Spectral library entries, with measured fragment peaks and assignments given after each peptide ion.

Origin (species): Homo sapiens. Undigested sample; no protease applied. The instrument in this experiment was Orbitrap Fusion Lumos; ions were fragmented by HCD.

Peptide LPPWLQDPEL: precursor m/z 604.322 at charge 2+
• Masse 120.081, Int. 37
• Masse 129.102, Int. 8
• Masse 132.102, Int. 43 [y1]
• Masse 136.076, Int. 11
• Masse 183.149, Int. 18 [a2]
• Masse 185.092, Int. 8
• Masse 185.128, Int. 13
• Masse 187.071, Int. 26
• Masse 199.107, Int. 14
• Masse 205.097, Int. 18
• Masse 207.113, Int. 25
• Masse 211.144, Int. 16 [b2]
• Masse 213.087, Int. 10
• Masse 227.103, Int. 43
• Masse 235.108, Int. 27
• Masse 243.134, Int. 38 [y2-H2O]
• Masse 244.092, Int. 6
• Masse 254.149, Int. 17
• Masse 257.092, Int. 23
• Masse 258.108, Int. 15
• Masse 261.123, Int. 7
• Masse 261.144, Int. 7 [y2]
• Masse 269.149, Int. 6
• Masse 272.160, Int. 24
• Masse 274.118, Int. 14
• Masse 282.145, Int. 8
• Masse 284.139, Int. 7
• Masse 288.134, Int. 19
• Masse 289.118, Int. 12
• Masse 292.129, Int. 18
• Masse 300.155, Int. 54
• Masse 306.144, Int. 12
• Masse 334.139, Int. 64
• Masse 336.256, Int. 6
• Masse 340.187, Int. 15 [y3-H2O]
• Masse 342.130, Int. 14
• Masse 358.140, Int. 18
• Masse 358.197, Int. 46 [y3]
• Masse 363.166, Int. 14
• Masse 369.179, Int. 9
• Masse 371.193, Int. 26
• Masse 373.222, Int. 11
• Masse 374.207, Int. 6
• Masse 375.166, Int. 7
• Masse 376.151, Int. 12
• Masse 381.192, Int. 11
• Masse 386.134, Int. 34
• Masse 391.234, Int. 8
• Masse 393.177, Int. 9
• Masse 397.222, Int. 7
• Masse 401.219, Int. 16
• Masse 402.202, Int. 21
• Masse 403.161, Int. 61
• Masse 405.177, Int. 7
• Masse 419.228, Int. 13
• Masse 421.171, Int. 33
• Masse 429.176, Int. 13
• Masse 440.214, Int. 8
• Masse 446.203, Int. 11
• Masse 447.188, Int. 18
• Masse 447.224, Int. 30
• Masse 453.213, Int. 13
• Masse 457.171, Int. 11
• Masse 458.223, Int. 9
• Masse 464.214, Int. 14
• Masse 466.281, Int. 17 [a4]
• Masse 471.224, Int. 16
• Masse 473.235, Int. 16
• Masse 474.198, Int. 41
• Masse 476.252, Int. 7
• Masse 481.208, Int. 9
• Masse 488.252, Int. 12
• Masse 489.235, Int. 14
• Masse 492.209, Int. 40
• Masse 494.275, Int. 32 [b4]
• Masse 498.235, Int. 8
• Masse 499.219, Int. 20
• Masse 506.261, Int. 7
• Masse 516.245, Int. 35
• Masse 518.262, Int. 8
• Masse 532.277, Int. 6
• Masse 534.254, Int. 16
• Masse 541.277, Int. 9
• Masse 542.261, Int. 16
• Masse 559.287, Int. 39
• Masse 560.271, Int. 40
• Masse 569.272, Int. 24
• Masse 577.298, Int. 38
• Masse 579.366, Int. 9 [a5]
• Masse 587.282, Int. 100
• Masse 607.359, Int. 40 [b5]
• Masse 622.335, Int. 30
• Masse 640.309, Int. 26
• Masse 707.426, Int. 11 [a6]
• Masse 735.420, Int. 31 [b6]
• Masse 737.361, Int. 54
• Masse 850.446, Int. 84 [b7]
• Masse 866.406, Int. 6
• Masse 963.449, Int. 11
• Masse 1076.541, Int. 27 [b9]
Match confidence: confident

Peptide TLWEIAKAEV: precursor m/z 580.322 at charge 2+
• Masse 110.071, Int. 18
• Masse 120.081, Int. 81
• Masse 126.091, Int. 7
• Masse 129.102, Int. 48
• Masse 130.065, Int. 9
• Masse 132.102, Int. 15
• Masse 136.076, Int. 32
• Masse 152.056, Int. 7
• Masse 159.092, Int. 59 [imm(W)]
• Masse 166.086, Int. 66
• Masse 169.098, Int. 8
• Masse 170.060, Int. 11
• Masse 173.128, Int. 23
• Masse 178.214, Int. 10
• Masse 182.081, Int. 9
• Masse 187.107, Int. 7
• Masse 187.144, Int. 100 [a2]
• Masse 196.144, Int. 15
• Masse 197.128, Int. 22 [b2-H2O]
• Masse 199.181, Int. 14
• Masse 200.139, Int. 15
• Masse 201.123, Int. 17
• Masse 214.155, Int. 18
• Masse 215.139, Int. 31 [b2]
• Masse 224.140, Int. 11
• Masse 225.123, Int. 7
• Masse 226.118, Int. 7
• Masse 229.119, Int. 18 [y2-H2O]
• Masse 231.112, Int. 8
• Masse 233.164, Int. 12
• Masse 241.134, Int. 16
• Masse 242.150, Int. 22
• Masse 243.134, Int. 16
• Masse 253.094, Int. 8
• Masse 253.118, Int. 8
• Masse 258.145, Int. 10
• Masse 258.160, Int. 91
• Masse 269.128, Int. 10
• Masse 277.118, Int. 87
• Masse 279.170, Int. 10
• Masse 286.155, Int. 62
• Masse 288.134, Int. 10
• Masse 295.129, Int. 21
• Masse 313.129, Int. 10
• Masse 313.692, Int. 7
• Masse 316.130, Int. 18
• Masse 383.197, Int. 7
• Masse 398.172, Int. 12
• Masse 400.710, Int. 7
• Masse 401.221, Int. 7 [b3]
• Masse 415.198, Int. 19
• Masse 421.224, Int. 10
• Masse 427.196, Int. 7
• Masse 429.214, Int. 10 [int LWE]
• Masse 444.224, Int. 26
• Masse 446.261, Int. 24 [y4]
• Masse 452.249, Int. 9
• Masse 455.737, Int. 8
• Masse 464.741, Int. 26 [y8-NH3²⁺]
• Masse 465.802, Int. 7
• Masse 473.257, Int. 14 [y8²⁺]
• Masse 493.208, Int. 7
• Masse 495.294, Int. 10
• Masse 503.259, Int. 7
• Masse 513.305, Int. 17
• Masse 517.300, Int. 21 [y5]
• Masse 530.261, Int. 13 [b4]
• Masse 534.768, Int. 11
• Masse 545.274, Int. 10
• Masse 570.826, Int. 13
• Masse 571.325, Int. 14
• Masse 630.329, Int. 8
• Masse 630.382, Int. 28 [y6]
• Masse 680.399, Int. 12
• Masse 681.362, Int. 9
• Masse 699.382, Int. 12
• Masse 714.375, Int. 17 [b6]
• Masse 730.860, Int. 7
• Masse 741.409, Int. 10 [y7-H2O]
• Masse 759.427, Int. 22 [y7]
• Masse 765.391, Int. 8
• Masse 787.416, Int. 9
• Masse 793.386, Int. 14
• Masse 800.426, Int. 10
• Masse 818.413, Int. 13
• Masse 827.463, Int. 10
• Masse 828.423, Int. 17
• Masse 843.439, Int. 15
• Masse 845.387, Int. 8
• Masse 862.401, Int. 35
• Masse 880.415, Int. 52
• Masse 883.475, Int. 10
• Masse 900.459, Int. 9
• Masse 917.491, Int. 35
• Masse 918.514, Int. 10
• Masse 945.503, Int. 33 [y8]
• Masse 956.520, Int. 7
• Masse 957.520, Int. 9
• Masse 965.509, Int. 35
• Masse 993.504, Int. 41
Match confidence: confident

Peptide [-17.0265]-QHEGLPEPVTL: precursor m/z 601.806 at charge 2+
• Masse 110.071, Int. 21 [imm(H)]
• Masse 115.087, Int. 3
• Masse 120.081, Int. 26
• Masse 123.117, Int. 5
• Masse 127.087, Int. 4
• Masse 129.102, Int. 22
• Masse 130.065, Int. 6
• Masse 132.102, Int. 27 [y1]
• Masse 136.076, Int. 22
• Masse 141.103, Int. 3
• Masse 166.087, Int. 5
• Masse 169.134, Int. 21 [int PV-CO]
• Masse 171.077, Int. 3
• Masse 178.219, Int. 9
• Masse 182.081, Int. 5
• Masse 183.149, Int. 3
• Masse 185.165, Int. 5
• Masse 187.072, Int. 3 [int EG]
• Masse 187.144, Int. 7
• Masse 197.128, Int. 17 [int PV]
• Masse 201.123, Int. 8 [int VT]
• Masse 202.107, Int. 4
• Masse 205.097, Int. 3
• Masse 213.087, Int. 4
• Masse 213.160, Int. 4
• Masse 215.139, Int. 16 [y2-H2O]
• Masse 219.149, Int. 4
• Masse 221.103, Int. 4 [a2]
• Masse 223.108, Int. 5
• Masse 226.119, Int. 4
• Masse 227.103, Int. 13 [int PE]
• Masse 228.134, Int. 5
• Masse 233.150, Int. 80 [y2]
• Masse 233.164, Int. 7
• Masse 237.135, Int. 3
• Masse 243.133, Int. 3
• Masse 249.099, Int. 10 [b2]
• Masse 257.139, Int. 8
• Masse 258.108, Int. 3
• Masse 261.159, Int. 4
• Masse 270.145, Int. 4
• Masse 280.166, Int. 10 [int PVT-H2O]
• Masse 285.135, Int. 30
• Masse 298.178, Int. 10 [int PVT]
• Masse 300.192, Int. 3
• Masse 318.181, Int. 7
• Masse 324.157, Int. 10 [int PEP]
• Masse 341.146, Int. 11
• Masse 342.155, Int. 7
• Masse 360.154, Int. 4
• Masse 378.141, Int. 8 [b3]
• Masse 387.675, Int. 6 [b7²⁺]
• Masse 395.229, Int. 6
• Masse 404.220, Int. 3
• Masse 405.217, Int. 4
• Masse 406.205, Int. 7
• Masse 408.195, Int. 4
• Masse 410.217, Int. 4
• Masse 411.260, Int. 8 [y4-H2O]
• Masse 413.092, Int. 6
• Masse 414.145, Int. 6
• Masse 423.224, Int. 14 [int PEPV]
• Masse 426.235, Int. 3
• Masse 427.246, Int. 16
• Masse 429.272, Int. 13 [y4]
• Masse 430.137, Int. 4
• Masse 435.162, Int. 43 [b4]
• Masse 436.199, Int. 4 [b8²⁺]
• Masse 454.234, Int. 5
• Masse 455.240, Int. 38
• Masse 506.265, Int. 3
• Masse 520.251, Int. 52 [a5]
• Masse 529.290, Int. 3
• Masse 548.246, Int. 90 [b5]
• Masse 557.286, Int. 7
• Masse 573.306, Int. 5
• Masse 574.312, Int. 42
• Masse 583.350, Int. 4
• Masse 584.296, Int. 6
• Masse 592.804, Int. 3 [precursor-H2O²⁺]
• Masse 593.288, Int. 3 [precursor-NH3²⁺]
• Masse 637.954, Int. 3
• Masse 645.299, Int. 6 [b6]
• Masse 668.327, Int. 3
• Masse 702.393, Int. 3
• Masse 728.341, Int. 4
• Masse 746.346, Int. 9 [a7]
• Masse 757.333, Int. 3
• Masse 759.327, Int. 3
• Masse 774.342, Int. 100 [b7]
• Masse 781.402, Int. 4
• Masse 796.389, Int. 4
• Masse 837.104, Int. 4
• Masse 841.417, Int. 8
• Masse 871.397, Int. 4 [b8]
• Masse 906.395, Int. 12
• Masse 942.473, Int. 11 [a9]
• Masse 954.500, Int. 6
• Masse 970.463, Int. 25 [b9]
• Masse 1053.500, Int. 7 [b10-H2O]
Match confidence: confident

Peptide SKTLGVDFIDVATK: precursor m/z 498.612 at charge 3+
• Masse 120.081, Int. 45 [imm(F)]
• Masse 123.117, Int. 2
• Masse 129.102, Int. 19 [y1-H2O]
• Masse 130.086, Int. 2 [y1-NH3]
• Masse 132.102, Int. 2
• Masse 136.076, Int. 3
• Masse 143.118, Int. 2 [int LG-CO]
• Masse 147.113, Int. 7 [y1]
• Masse 157.097, Int. 3 [int GV]
• Masse 166.086, Int. 5
• Masse 171.113, Int. 2 [int LG]
• Masse 173.092, Int. 2 [int AT]
• Masse 173.129, Int. 2
• Masse 187.108, Int. 5 [int VD-CO]
• Masse 187.144, Int. 7 [int TL-CO]
• Masse 198.124, Int. 2 [b2-H2O]
• Masse 201.123, Int. 2 [y4-NH3²⁺]
• Masse 215.103, Int. 7 [int VD]
• Masse 215.139, Int. 6 [int TL]
• Masse 216.098, Int. 2
• Masse 216.123, Int. 3
• Masse 216.134, Int. 12 [b2]
• Masse 219.134, Int. 4
• Masse 229.118, Int. 3 [int ID]
• Masse 230.150, Int. 5 [y2-H2O]
• Masse 233.165, Int. 11 [int FI-CO]
• Masse 235.108, Int. 22 [int DF-CO]
• Masse 248.161, Int. 22 [y2]
• Masse 253.118, Int. 2
• Masse 255.145, Int. 2
• Masse 261.159, Int. 3 [int FI]
• Masse 263.103, Int. 8 [int DF]
• Masse 272.125, Int. 4 [int GVD]
• Masse 272.160, Int. 5 [int TLG]
• Masse 279.684, Int. 7
• Masse 286.140, Int. 6 [int DVA]
• Masse 301.187, Int. 2 [y3-H2O]
• Masse 317.182, Int. 3 [b3]
• Masse 319.198, Int. 23 [y3]
• Masse 323.692, Int. 3 [y6²⁺]
• Masse 328.187, Int. 3 [int IDV]
• Masse 330.183, Int. 2
• Masse 334.727, Int. 2
• Masse 343.234, Int. 3 [int KTL]
• Masse 351.195, Int. 5 [b7²⁺]
• Masse 353.219, Int. 2
• Masse 369.177, Int. 2
• Masse 371.229, Int. 7 [int TLGV]
• Masse 376.187, Int. 5 [int DFI]
• Masse 385.089, Int. 2
• Masse 386.239, Int. 2
• Masse 387.187, Int. 5 [int DVAT]
• Masse 391.744, Int. 2
• Masse 397.227, Int. 4 [y7²⁺]
• Masse 398.203, Int. 2
• Masse 399.224, Int. 2 [int IDVA]
• Masse 400.255, Int. 4 [y4-H2O]
• Masse 401.726, Int. 3
• Masse 402.221, Int. 2
• Masse 410.732, Int. 4
• Masse 412.252, Int. 2 [b4-H2O]
• Masse 418.266, Int. 23 [y4]
• Masse 427.283, Int. 2
• Masse 428.251, Int. 4
• Masse 430.266, Int. 6 [b4]
• Masse 453.344, Int. 3
• Masse 458.269, Int. 7
• Masse 467.276, Int. 2
• Masse 468.246, Int. 2
• Masse 469.277, Int. 6 [b5-H2O]
• Masse 473.274, Int. 2
• Masse 481.304, Int. 2
• Masse 484.310, Int. 2
• Masse 486.255, Int. 5
• Masse 487.288, Int. 20 [b5]
• Masse 491.213, Int. 3 [int DFID]
• Masse 500.273, Int. 2
• Masse 515.281, Int. 5 [y5-H2O]
• Masse 527.320, Int. 2
• Masse 533.293, Int. 100 [y5]
• Masse 558.360, Int. 3 [a6]
• Masse 568.346, Int. 5 [b6-H2O]
• Masse 586.356, Int. 15 [b6]
• Masse 602.315, Int. 2
• Masse 614.351, Int. 3
• Masse 628.368, Int. 2 [y6-H2O]
• Masse 646.378, Int. 64 [y6]
• Masse 662.418, Int. 2
• Masse 683.372, Int. 6 [b7-H2O]
• Masse 701.383, Int. 39 [b7]
• Masse 749.383, Int. 2
• Masse 789.412, Int. 2
• Masse 793.446, Int. 24 [y7]
• Masse 820.456, Int. 2 [a8]
• Masse 830.443, Int. 7 [b8-H2O]
• Masse 848.452, Int. 23 [b8]
• Masse 890.464, Int. 2 [y8-H2O]
• Masse 908.473, Int. 23 [y8]
• Masse 1064.563, Int. 2 [y10]
• Masse 1076.561, Int. 3 [b10]
Match confidence: confident

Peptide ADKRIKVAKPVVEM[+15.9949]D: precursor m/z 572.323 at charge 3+
• Masse 110.071, Int. 23
• Masse 112.051, Int. 22
• Masse 120.081, Int. 11
• Masse 127.087, Int. 18
• Masse 129.102, Int. 98
• Masse 132.065, Int. 10
• Masse 134.045, Int. 15 [y1]
• Masse 136.062, Int. 10
• Masse 136.076, Int. 11
• Masse 141.102, Int. 9
• Masse 143.082, Int. 12
• Masse 143.118, Int. 26
• Masse 145.097, Int. 10
• Masse 152.057, Int. 16
• Masse 155.082, Int. 22
• Masse 159.076, Int. 10 [a2]
• Masse 169.134, Int. 13
• Masse 171.076, Int. 13
• Masse 175.119, Int. 13
• Masse 178.219, Int. 12
• Masse 186.124, Int. 9
• Masse 187.108, Int. 16
• Masse 197.128, Int. 11
• Masse 201.124, Int. 9
• Masse 213.087, Int. 9
• Masse 217.082, Int. 21 [y2-CH4SO]
• Masse 226.119, Int. 11
• Masse 235.119, Int. 11
• Masse 242.114, Int. 9
• Masse 259.075, Int. 21
• Masse 277.085, Int. 10
• Masse 281.080, Int. 46 [y2]
• Masse 336.257, Int. 15
• Masse 356.727, Int. 16 [b6²⁺]
• Masse 397.256, Int. 10 [b7-H2O²⁺]
• Masse 400.230, Int. 15
• Masse 406.262, Int. 15 [b7²⁺]
• Masse 412.795, Int. 18
• Masse 465.954, Int. 9
• Masse 469.969, Int. 9
• Masse 478.966, Int. 9
• Masse 479.299, Int. 12
• Masse 482.962, Int. 9
• Masse 488.746, Int. 15
• Masse 488.967, Int. 26
• Masse 491.640, Int. 9
• Masse 497.750, Int. 9
• Masse 498.139, Int. 9
• Masse 503.745, Int. 15
• Masse 505.828, Int. 27 [b9²⁺]
• Masse 506.644, Int. 41
• Masse 510.858, Int. 11
• Masse 527.976, Int. 24
• Masse 537.506, Int. 11
• Masse 537.611, Int. 31
• Masse 537.945, Int. 36
• Masse 539.842, Int. 13
• Masse 544.987, Int. 33
• Masse 550.990, Int. 100 [precursor-CH4SO³⁺]
• Masse 554.258, Int. 9
• Masse 560.392, Int. 22
• Masse 563.268, Int. 35
• Masse 566.319, Int. 12
• Masse 566.991, Int. 10
• Masse 603.886, Int. 30 [b11²⁺]
• Masse 615.800, Int. 9
• Masse 624.911, Int. 25
• Masse 625.412, Int. 25
• Masse 628.320, Int. 9
• Masse 629.309, Int. 9
• Masse 636.314, Int. 11
• Masse 639.427, Int. 9
• Masse 641.312, Int. 31 [y6-CH4SO]
• Masse 653.422, Int. 57 [b12²⁺]
• Masse 668.413, Int. 13
• Masse 670.328, Int. 9
• Masse 671.663, Int. 11
• Masse 671.909, Int. 15
• Masse 698.929, Int. 9
• Masse 708.343, Int. 9
• Masse 710.339, Int. 9
• Masse 715.365, Int. 9
• Masse 717.351, Int. 9
• Masse 717.942, Int. 70 [b13²⁺]
• Masse 718.672, Int. 16
• Masse 751.694, Int. 9
• Masse 756.363, Int. 9
• Masse 759.462, Int. 12
• Masse 785.882, Int. 11
• Masse 795.366, Int. 10
• Masse 828.412, Int. 12
• Masse 872.441, Int. 9
• Masse 882.552, Int. 9 [b8]
• Masse 904.440, Int. 9 [y8]
• Masse 909.441, Int. 12
• Masse 960.446, Int. 11
• Masse 1003.517, Int. 9 [y9]
• Masse 1006.483, Int. 20
• Masse 1010.649, Int. 11 [b9]
• Masse 1014.526, Int. 14
Match confidence: confident